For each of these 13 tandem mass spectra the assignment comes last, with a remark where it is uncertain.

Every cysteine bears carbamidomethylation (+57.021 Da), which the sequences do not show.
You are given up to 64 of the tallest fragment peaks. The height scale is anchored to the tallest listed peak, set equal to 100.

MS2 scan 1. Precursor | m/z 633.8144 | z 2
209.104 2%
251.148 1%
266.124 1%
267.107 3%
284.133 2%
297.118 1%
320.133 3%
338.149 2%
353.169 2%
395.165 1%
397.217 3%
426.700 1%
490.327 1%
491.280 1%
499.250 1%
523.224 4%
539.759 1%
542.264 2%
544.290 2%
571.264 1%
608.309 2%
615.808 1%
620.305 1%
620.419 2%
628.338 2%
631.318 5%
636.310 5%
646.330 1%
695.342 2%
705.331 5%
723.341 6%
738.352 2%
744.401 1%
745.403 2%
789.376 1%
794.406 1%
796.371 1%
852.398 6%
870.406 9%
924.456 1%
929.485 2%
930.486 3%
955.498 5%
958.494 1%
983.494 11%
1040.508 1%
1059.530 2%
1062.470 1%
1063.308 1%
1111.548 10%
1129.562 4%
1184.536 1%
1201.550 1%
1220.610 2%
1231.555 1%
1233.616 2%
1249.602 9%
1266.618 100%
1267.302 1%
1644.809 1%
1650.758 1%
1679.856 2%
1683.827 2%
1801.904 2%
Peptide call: HAEGQLSFIQH [confident, 99%]
Precursor mass error: -0.8 ppm
Explained intensity: 77%
Measured neutral mass: 1265.614 Da
Ions assigned: y2+ = 284.13; y3+ = 397.22; y4+ = 544.29; y5+ = 631.32; y6+ = 744.40; y8+ = 929.49; y10+ = 1129.56; b2+ = 209.10; b3+ = 338.15; b4+ = 395.17; b5+ = 523.22; b6+ = 636.31; b7+ = 723.34; b8+ = 870.41; b9+ = 983.49; b10+ = 1111.55; y2-H2O+ = 266.12; y2-NH3+ = 267.11; y9-H2O+ = 1040.51; b3-H2O+ = 320.13; b7-H2O+ = 705.33; b7-H2O++ = 353.17; b8-H2O+ = 852.40; b8-H2O++ = 426.70; a7+ = 695.34; a9+ = 955.50; parent+ = 1266.62

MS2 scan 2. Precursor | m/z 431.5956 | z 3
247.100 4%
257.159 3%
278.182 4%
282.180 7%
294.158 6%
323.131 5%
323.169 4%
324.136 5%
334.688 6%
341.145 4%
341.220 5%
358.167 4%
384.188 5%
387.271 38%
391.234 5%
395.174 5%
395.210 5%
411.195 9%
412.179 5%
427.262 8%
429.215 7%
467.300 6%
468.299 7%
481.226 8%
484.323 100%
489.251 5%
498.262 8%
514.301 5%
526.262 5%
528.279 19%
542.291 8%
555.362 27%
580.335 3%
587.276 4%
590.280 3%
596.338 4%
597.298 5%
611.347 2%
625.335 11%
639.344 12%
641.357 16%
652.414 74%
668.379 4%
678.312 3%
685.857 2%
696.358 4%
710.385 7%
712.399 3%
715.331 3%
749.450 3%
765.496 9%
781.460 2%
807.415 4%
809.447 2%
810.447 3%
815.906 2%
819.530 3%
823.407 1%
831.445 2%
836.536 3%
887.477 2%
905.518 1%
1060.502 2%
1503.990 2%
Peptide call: no peptide assigned
Measured neutral mass: 1291.765 Da

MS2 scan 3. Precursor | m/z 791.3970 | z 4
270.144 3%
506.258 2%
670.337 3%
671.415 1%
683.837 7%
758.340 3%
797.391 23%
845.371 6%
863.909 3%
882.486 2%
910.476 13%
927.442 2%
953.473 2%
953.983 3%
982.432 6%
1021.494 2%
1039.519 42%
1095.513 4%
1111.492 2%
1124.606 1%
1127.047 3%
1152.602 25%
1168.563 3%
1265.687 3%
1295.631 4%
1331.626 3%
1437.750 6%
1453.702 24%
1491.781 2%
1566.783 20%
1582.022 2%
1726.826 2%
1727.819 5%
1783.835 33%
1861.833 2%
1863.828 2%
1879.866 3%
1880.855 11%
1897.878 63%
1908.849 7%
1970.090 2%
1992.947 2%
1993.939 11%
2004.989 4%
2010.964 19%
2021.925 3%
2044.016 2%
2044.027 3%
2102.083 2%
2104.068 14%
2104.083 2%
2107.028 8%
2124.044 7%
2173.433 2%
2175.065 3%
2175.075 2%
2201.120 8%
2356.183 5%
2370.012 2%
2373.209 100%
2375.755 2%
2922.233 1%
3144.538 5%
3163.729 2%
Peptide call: N[+0.9840]GVHFLQLELINGCLSASLLHSHDTETR [likely, 80%]; NGVHFLQ[+0.9840]LELINGCLSASLLHSHDTETR [unlikely, 5%]
Measured neutral mass: 3161.559 Da
Ions assigned, taking the likeliest candidate: y4+ = 506.26; y6+ = 758.34; y7+ = 845.37; y8+ = 982.43; y9+ = 1095.51; y11+ = 1295.63; y12++ = 683.84; y13+ = 1453.70; y14+ = 1566.78; y15+ = 1726.83; y15++ = 863.91; y16+ = 1783.84; y17+ = 1897.88; y18+ = 2010.96; y19+ = 2124.04; y20++ = 1127.05; b7+ = 797.39; b8+ = 910.48; b9+ = 1039.52; b10+ = 1152.60; b11+ = 1265.69; y17-H2O+ = 1879.87; y17-NH3+ = 1880.86; y18-H2O+ = 1992.95; y18-NH3+ = 1993.94; y19-NH3+ = 2107.03; a8+ = 882.49; a10+ = 1124.61

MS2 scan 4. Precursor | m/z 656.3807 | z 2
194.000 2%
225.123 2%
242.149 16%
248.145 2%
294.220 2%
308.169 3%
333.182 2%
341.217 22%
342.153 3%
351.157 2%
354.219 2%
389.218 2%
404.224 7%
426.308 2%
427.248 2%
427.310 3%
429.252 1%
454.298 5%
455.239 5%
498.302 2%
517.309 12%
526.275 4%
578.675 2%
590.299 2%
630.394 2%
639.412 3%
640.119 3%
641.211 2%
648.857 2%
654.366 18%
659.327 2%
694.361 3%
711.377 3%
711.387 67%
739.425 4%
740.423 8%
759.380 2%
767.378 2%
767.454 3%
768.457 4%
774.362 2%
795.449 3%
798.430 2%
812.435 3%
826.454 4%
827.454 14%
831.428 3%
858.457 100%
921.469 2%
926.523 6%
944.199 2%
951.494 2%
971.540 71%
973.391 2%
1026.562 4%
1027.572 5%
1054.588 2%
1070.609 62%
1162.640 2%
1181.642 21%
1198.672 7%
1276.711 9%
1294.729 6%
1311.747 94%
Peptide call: LQVIFGHLAASR [confident, 99%]
Precursor mass error: +0.7 ppm
Explained intensity: 80%
Measured neutral mass: 1310.747 Da
Ions assigned: y4+ = 404.22; y5+ = 517.31; y6+ = 654.37; y7+ = 711.39; y8+ = 858.46; y9+ = 971.54; y10+ = 1070.61; y11+ = 1198.67; b2+ = 242.15; b3+ = 341.22; b4+ = 454.30; b7+ = 795.45; y7-NH3+ = 694.36; y11-NH3+ = 1181.64; b2-NH3+ = 225.12; b7-H2O++ = 389.22; a4+ = 426.31; a7+ = 767.45; parent+ = 1311.75; int. GHL = 308.17; int. FGH = 342.15; int. IFGH = 455.24

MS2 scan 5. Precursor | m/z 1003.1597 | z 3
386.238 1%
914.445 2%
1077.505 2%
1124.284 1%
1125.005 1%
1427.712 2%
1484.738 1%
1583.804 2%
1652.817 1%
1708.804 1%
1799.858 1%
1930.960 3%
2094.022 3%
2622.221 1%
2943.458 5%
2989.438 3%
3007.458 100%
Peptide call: TEHKLEITM[+31.9898]LSQGVSMLYSFFM[+15.9949]PAAK [unlikely, 20%]; TEHKLEITMLSQGVSM[+31.9898]LYSFFM[+15.9949]PAAK [unlikely, 10%]
Measured neutral mass: 3006.457 Da
Ions assigned, taking the likeliest candidate: y4+ = 386.24; y8+ = 914.45; y9+ = 1077.51; b17+ = 1930.96; b18+ = 2094.02; b22+ = 2622.22; b16-H2O+ = 1799.86; parent+ = 3007.46

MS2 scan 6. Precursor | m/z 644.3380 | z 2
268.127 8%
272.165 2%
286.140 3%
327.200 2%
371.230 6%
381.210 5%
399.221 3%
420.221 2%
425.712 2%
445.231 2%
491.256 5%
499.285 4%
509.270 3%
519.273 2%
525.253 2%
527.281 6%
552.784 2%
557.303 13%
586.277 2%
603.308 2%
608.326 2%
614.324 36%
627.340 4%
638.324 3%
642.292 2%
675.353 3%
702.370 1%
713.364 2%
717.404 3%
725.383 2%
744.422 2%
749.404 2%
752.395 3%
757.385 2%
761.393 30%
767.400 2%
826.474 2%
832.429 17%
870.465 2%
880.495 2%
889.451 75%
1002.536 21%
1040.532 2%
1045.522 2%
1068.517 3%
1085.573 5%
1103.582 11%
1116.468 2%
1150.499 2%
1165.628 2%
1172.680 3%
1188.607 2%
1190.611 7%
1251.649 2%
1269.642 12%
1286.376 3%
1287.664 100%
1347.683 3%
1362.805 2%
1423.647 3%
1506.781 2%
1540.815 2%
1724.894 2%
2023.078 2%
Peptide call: PSTIGAFGPTSPR [confident, 99%]
Precursor mass error: -0.4 ppm
Explained intensity: 77%
Measured neutral mass: 1286.661 Da
Ions assigned: y5+ = 557.30; y6+ = 614.32; y7+ = 761.39; y8+ = 832.43; y9+ = 889.45; y9++ = 445.23; y10+ = 1002.54; y11+ = 1103.58; y12+ = 1190.61; b3+ = 286.14; b4+ = 399.22; b6+ = 527.28; y11-H2O+ = 1085.57; b3-H2O+ = 268.13; b4-H2O+ = 381.21; b6-H2O+ = 509.27; b8-H2O+ = 713.36; a4+ = 371.23; a6+ = 499.29; parent+ = 1287.66

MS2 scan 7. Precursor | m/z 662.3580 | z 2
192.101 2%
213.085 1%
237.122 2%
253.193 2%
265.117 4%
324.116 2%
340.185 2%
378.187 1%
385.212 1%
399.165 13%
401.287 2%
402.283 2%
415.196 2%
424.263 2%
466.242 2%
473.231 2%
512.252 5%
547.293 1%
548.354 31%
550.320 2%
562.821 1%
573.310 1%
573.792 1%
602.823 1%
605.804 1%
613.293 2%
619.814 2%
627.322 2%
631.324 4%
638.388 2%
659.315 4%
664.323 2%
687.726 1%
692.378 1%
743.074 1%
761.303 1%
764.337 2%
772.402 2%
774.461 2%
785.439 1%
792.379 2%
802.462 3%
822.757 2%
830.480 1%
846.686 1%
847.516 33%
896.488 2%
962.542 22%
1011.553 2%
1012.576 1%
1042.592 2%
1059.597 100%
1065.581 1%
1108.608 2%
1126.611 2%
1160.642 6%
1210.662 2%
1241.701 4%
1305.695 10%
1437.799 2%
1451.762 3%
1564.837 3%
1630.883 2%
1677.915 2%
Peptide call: YTPDWIFLLR [confident, 99%]
Precursor mass error: -0.7 ppm
Explained intensity: 70%
Measured neutral mass: 1322.701 Da
Ions assigned: y3+ = 401.29; y4+ = 548.35; y6+ = 847.52; y6++ = 424.26; y7+ = 962.54; y8+ = 1059.60; y9+ = 1160.64; b2+ = 265.12; a2+ = 237.12; int. PD = 213.09; int. PDW = 399.17; int. DWI = 415.20; int. PDWI = 512.25; int. PDWIF = 659.32; int. PDWIFL = 772.40

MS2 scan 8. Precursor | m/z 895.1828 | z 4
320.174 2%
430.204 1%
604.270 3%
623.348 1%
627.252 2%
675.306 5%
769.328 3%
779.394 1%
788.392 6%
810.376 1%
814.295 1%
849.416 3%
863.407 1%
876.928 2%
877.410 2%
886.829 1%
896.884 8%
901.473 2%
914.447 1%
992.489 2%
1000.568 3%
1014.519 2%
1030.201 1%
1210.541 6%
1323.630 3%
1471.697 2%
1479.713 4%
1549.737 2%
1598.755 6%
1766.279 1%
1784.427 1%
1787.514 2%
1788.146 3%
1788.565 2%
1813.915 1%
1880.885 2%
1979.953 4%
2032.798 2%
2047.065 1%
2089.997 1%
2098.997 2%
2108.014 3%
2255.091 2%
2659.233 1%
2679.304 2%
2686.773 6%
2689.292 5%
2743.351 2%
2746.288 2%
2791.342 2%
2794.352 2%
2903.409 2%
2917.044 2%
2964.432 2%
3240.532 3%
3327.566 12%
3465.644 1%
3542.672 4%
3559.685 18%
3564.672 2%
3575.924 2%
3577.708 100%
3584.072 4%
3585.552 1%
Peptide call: LHSFESHKDEIFQVQWSPHNETILASSGT[-18.0106]DR [possible, 40%]; LHSFESHKDEIFQVQWSPHNETILASSGTD[-18.0106]R [unlikely, 35%]; LHSFESHKDEIFQVQWSPHNETILAS[-18.0106]SGTDR [unlikely, 5%]; LHSFESHKDEIFQVQWSPHNETILASS[-18.0106]GTDR [unlikely, 5%]
Measured neutral mass: 3576.702 Da
Ions assigned, taking the likeliest candidate: y4+ = 430.20; y6+ = 604.27; y7+ = 675.31; y8+ = 788.39; y9+ = 901.47; y14+ = 1479.71; y16++ = 876.93; y17+ = 1880.89; y18+ = 1979.95; y19+ = 2108.01; y20+ = 2255.09; y26+ = 2964.43; y28+ = 3240.53; y29+ = 3327.57; b10+ = 1210.54; b11+ = 1323.63; b13+ = 1598.76; b14++ = 849.42; b17+ = 2099.00; b24+ = 2903.41; y15-NH3+ = 1549.74; y19-H2O+ = 2090.00; b3-H2O+ = 320.17; b22-H2O+ = 2659.23; parent+ = 3577.71

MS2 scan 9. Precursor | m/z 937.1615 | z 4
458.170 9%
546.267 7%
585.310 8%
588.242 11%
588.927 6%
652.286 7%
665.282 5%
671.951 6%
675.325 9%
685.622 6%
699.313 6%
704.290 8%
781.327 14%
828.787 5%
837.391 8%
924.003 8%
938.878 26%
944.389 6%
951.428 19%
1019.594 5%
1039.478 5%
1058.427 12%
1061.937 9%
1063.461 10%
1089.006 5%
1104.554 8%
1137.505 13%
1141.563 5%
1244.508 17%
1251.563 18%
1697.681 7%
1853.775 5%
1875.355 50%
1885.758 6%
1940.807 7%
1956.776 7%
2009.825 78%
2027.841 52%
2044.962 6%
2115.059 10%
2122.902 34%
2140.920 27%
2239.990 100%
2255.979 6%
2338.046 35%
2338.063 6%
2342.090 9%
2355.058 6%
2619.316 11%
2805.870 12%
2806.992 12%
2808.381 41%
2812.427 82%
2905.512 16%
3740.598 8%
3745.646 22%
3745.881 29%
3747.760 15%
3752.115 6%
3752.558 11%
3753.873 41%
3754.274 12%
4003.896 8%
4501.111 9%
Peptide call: unidentified
Measured neutral mass: 3744.617 Da

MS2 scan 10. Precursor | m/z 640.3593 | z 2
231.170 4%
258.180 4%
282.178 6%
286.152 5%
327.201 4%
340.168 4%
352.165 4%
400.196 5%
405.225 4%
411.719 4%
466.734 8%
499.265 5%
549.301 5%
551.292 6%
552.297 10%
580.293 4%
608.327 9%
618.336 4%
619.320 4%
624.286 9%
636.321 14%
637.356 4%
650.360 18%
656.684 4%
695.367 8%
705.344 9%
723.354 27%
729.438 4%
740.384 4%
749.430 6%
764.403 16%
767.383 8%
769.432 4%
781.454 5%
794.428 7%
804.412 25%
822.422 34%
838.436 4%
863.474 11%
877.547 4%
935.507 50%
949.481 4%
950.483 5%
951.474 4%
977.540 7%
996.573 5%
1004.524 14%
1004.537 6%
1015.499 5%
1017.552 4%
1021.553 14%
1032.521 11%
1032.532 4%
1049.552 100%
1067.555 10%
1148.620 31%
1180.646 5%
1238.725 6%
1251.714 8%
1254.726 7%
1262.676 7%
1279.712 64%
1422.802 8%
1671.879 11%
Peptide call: VWNVHSVLNVL [confident, 99%]
Precursor mass error: -3.4 ppm
Explained intensity: 61%
Measured neutral mass: 1278.704 Da
Ions assigned: y2+ = 231.17; y7+ = 781.45; y10+ = 1180.65; b2+ = 286.15; b3+ = 400.20; b4+ = 499.27; b5+ = 636.32; b6+ = 723.35; b7+ = 822.42; b7++ = 411.72; b8+ = 935.51; b9+ = 1049.55; b10+ = 1148.62; y3-H2O+ = 327.20; y9-NH3+ = 977.54; b6-H2O+ = 705.34; b7-H2O+ = 804.41; b9-NH3+ = 1032.52; a5+ = 608.33; a7+ = 794.43; a9+ = 1021.55; parent+ = 1279.71

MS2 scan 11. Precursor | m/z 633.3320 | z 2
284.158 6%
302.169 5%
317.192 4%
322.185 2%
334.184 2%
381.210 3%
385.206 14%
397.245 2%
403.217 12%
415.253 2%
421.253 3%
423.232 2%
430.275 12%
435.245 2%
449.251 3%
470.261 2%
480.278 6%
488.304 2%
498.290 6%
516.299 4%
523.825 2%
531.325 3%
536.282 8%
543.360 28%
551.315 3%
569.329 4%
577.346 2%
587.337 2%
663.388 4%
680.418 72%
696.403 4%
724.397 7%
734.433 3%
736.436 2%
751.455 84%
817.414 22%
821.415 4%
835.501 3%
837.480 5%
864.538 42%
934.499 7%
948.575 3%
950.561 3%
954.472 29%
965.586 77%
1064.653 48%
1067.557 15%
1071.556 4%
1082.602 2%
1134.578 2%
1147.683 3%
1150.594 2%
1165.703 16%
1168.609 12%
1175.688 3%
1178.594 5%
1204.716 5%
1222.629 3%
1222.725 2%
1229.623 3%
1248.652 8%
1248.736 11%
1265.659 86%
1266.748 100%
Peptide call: PTIHGNDEVKR [likely, 70%]
Measured neutral mass: 1264.649 Da
Ions assigned: y4+ = 531.33; y7+ = 817.41; y8+ = 954.47; y9+ = 1067.56; y10+ = 1168.61; b4+ = 449.25; y10-H2O+ = 1150.59; a4+ = 421.25; parent+ = 1265.66

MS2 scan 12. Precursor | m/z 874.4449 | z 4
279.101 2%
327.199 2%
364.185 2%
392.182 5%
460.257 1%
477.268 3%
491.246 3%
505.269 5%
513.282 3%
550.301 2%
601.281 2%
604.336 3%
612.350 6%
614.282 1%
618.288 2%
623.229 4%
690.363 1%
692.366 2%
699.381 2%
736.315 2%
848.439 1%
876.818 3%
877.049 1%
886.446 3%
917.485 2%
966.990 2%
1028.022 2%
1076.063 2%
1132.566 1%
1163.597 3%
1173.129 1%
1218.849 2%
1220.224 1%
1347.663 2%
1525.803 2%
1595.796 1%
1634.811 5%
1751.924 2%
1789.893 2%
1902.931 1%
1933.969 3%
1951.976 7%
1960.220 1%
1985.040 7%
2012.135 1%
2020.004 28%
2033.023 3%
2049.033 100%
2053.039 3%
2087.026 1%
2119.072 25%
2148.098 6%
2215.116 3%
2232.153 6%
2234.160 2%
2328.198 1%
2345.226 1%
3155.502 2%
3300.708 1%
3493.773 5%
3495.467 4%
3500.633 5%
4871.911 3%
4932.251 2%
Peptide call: VVQWVSFADSDIVPPASTWVFPTLGIM[+15.9949]HHNK [probable, 85%]
Precursor mass error: +0.3 ppm
Explained intensity: 46%
Measured neutral mass: 3493.750 Da
Ions assigned: y10+ = 1163.60; y17+ = 1951.98; y18+ = 2049.03; y19+ = 2148.10; y30+++ = 1132.57; b3+ = 327.20; b4+ = 513.28; b5+ = 612.35; b6+ = 699.38; b8+ = 917.49; b12+ = 1347.66; y17-H2O+ = 1933.97; y18-CH4SO+ = 1985.04

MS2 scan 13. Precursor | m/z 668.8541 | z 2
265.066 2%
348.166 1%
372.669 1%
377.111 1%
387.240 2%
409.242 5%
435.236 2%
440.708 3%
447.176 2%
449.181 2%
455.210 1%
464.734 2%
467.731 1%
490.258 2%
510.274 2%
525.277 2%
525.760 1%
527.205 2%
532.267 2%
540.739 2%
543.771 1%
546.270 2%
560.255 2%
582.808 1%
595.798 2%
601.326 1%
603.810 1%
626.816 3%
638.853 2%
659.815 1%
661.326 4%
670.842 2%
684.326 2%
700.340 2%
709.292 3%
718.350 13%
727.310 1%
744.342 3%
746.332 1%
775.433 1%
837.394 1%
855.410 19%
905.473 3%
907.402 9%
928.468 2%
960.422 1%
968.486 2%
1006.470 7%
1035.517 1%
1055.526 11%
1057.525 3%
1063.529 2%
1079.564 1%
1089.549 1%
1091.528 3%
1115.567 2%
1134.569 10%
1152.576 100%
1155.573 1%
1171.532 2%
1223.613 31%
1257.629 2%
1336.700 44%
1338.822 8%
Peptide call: LAPSIHGHDYVK [confident, 99%]
Precursor mass error: +0.1 ppm
Explained intensity: 73%
Measured neutral mass: 1335.694 Da
Ions assigned: y3+ = 409.24; y5+ = 661.33; y6+ = 718.35; y7+ = 855.41; y8+ = 968.49; y9+ = 1055.53; y10+ = 1152.58; y11+ = 1223.61; b9+ = 928.47; b9++ = 464.73; b10+ = 1091.53; b10++ = 546.27; b11++ = 595.80; y6-H2O+ = 700.34; y7-H2O+ = 837.39; y10-H2O+ = 1134.57; a10+ = 1063.53; parent+ = 1336.70; int. PSIH = 435.24; int. HGHD = 447.18

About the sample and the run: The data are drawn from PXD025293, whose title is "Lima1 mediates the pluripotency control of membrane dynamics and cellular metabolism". The material is from Mus musculus. Proteins were proteolysed with trypsin. The spectra were recorded on timsTOF Pro. Fragments with a clear isotope pattern were recalculated as singly charged ions.